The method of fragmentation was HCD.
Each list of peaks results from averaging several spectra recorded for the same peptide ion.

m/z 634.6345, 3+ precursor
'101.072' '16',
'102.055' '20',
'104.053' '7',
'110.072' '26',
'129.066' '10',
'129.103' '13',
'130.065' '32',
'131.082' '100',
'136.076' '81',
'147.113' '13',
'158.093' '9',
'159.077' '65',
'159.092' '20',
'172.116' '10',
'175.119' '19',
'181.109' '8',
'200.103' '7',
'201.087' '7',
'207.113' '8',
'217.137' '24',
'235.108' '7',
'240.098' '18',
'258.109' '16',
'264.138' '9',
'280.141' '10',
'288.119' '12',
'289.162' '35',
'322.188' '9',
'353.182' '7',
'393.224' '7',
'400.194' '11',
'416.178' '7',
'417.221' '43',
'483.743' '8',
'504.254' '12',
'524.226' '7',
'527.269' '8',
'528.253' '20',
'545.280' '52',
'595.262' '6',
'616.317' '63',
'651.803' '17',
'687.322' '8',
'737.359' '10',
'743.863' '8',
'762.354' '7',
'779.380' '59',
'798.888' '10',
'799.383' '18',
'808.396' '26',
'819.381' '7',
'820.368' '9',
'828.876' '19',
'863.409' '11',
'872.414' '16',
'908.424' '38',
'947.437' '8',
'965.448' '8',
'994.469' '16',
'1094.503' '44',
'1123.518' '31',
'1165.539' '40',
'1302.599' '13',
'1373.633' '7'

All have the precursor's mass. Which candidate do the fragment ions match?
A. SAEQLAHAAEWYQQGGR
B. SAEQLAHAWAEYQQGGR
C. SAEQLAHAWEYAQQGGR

SAEQLAHAWEYAQQGGR, choice C.

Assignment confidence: high
Peaks accounted for: 131.082 = a2, 136.076 = Y immonium, 159.077 = b2, 616.317 = y6, 779.380 = y7, 545.280 = y5, 1094.503 = y9, 417.221 = y4, 1165.539 = y10, 908.424 = y8, 289.162 = y3, 1123.518 = b10, 808.396 = b8, 110.072 = H immonium, 528.253 = y5-NH3, 102.055 = E immonium, 159.092 = W immonium, 175.119 = y1, 240.098 = internal-EQ-H2O, 799.383 = y14-NH3++, 651.803 = y11++, 872.414 = y15++, 994.469 = b9, 101.072 = Q immonium, 258.109 = internal-EQ, 1302.599 = y11, 288.119 = b3, 863.409 = y15-H2O++, 400.194 = y4-NH3, 737.359 = b7, 280.141 = internal-AHA, 322.188 = internal-LAH, 158.093 = y1-NH3, 687.322 = y12++, 207.113 = internal-YA-CO, 743.863 = y13++, 201.087 = internal-AE, 235.108 = internal-YA, 1373.633 = y12, 762.354 = y7-NH3, 200.103 = internal-AQ, 393.224 = internal-LAHA, 416.178 = b4, 524.226 = internal-HAWE